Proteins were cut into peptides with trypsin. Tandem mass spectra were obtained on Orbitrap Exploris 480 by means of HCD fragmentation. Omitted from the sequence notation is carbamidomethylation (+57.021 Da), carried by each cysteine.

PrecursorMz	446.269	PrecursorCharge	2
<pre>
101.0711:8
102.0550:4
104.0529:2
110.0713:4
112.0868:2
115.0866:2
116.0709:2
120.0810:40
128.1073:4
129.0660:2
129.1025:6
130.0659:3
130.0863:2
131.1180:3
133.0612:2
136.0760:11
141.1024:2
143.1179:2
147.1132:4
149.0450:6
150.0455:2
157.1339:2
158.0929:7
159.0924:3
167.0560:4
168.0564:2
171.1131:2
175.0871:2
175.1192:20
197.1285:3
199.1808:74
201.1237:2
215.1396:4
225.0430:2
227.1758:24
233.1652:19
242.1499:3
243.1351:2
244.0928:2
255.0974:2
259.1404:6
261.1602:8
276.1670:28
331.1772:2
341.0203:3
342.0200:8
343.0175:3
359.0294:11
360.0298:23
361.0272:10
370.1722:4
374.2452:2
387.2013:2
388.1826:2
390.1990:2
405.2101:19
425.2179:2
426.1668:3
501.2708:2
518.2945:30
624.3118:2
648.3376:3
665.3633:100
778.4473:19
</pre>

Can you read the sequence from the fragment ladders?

Precursor neutral mass is 890.523 Da (m/z 446.269, charge state 2+).

Stepping through the y ions from the C-terminus, beginning from water plus a proton (19.018):
y1 175.1192: +156.1014 = R
y2 276.1670: +101.0478 = T
y3 405.2101: +129.0431 = E
y4 518.2945: +113.0844 = L/I
y5 665.3633: +147.0688 = F
y6 778.4473: +113.0840 = L/I
From: last y ion; to: whole peptide (MH+); difference: 113.08 = L/I

Series: b; read from: N-terminus; start: a proton (1.007):
b2 227.1758: +226.1685 = a mass that would fit L/I + L/I
b3 374.2452: +147.0694 = F

The matched peptide reads LLFIETR and has a calculated mass of 890.523 Da. These steps cannot tell L from I.

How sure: 99%
Annotation: {"175.1192": "y1+ +R", "276.1670": "y2+ +T", "405.2101": "y3+ +E", "518.2945": "y4+ +I", "665.3633": "y5+ +F", "778.4473": "y6+ +L", "227.1758": "b2+ +LL", "374.2452": "b3+ +F", "158.0929": "y1-NH3+", "259.1404": "y2-NH3+", "387.2013": "y3-H2O+", "388.1826": "y3-NH3+", "501.2708": "y4-NH3+", "648.3376": "y5-NH3+", "199.1808": "a2+", "215.1396": "IE-CO internal", "233.1652": "LF-CO internal", "243.1351": "IE internal", "261.1602": "LF internal", "102.0550": "imm E", "112.0868": "imm R-NH3", "120.0810": "imm F"}